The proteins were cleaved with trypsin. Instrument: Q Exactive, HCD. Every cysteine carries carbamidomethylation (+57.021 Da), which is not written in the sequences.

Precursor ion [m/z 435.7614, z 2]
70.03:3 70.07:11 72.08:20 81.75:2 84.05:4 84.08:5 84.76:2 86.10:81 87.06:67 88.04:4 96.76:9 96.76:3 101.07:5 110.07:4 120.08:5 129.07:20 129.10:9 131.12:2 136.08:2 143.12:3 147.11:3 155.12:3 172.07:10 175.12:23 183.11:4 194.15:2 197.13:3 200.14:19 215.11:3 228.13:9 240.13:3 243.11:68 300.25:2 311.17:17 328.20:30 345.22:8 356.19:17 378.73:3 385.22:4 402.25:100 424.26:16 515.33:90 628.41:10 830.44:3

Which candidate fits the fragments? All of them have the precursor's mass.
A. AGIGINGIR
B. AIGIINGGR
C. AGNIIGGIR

Answer: C

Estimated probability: 0.99
Fragment matches: 402.25 -> y4, 515.33 -> y5, 86.10 -> immonium L/I, 243.11 -> b3, 87.06 -> immonium N, 328.20 -> y3-NH3, 175.12 -> y1, 129.07 -> b2, 200.14 -> NI-CO internal, 356.19 -> b4, 172.07 -> GN internal, 628.41 -> y6, 228.13 -> NI internal, 345.22 -> y3, 101.07 -> a2, 385.22 -> y4-NH3, 215.11 -> a3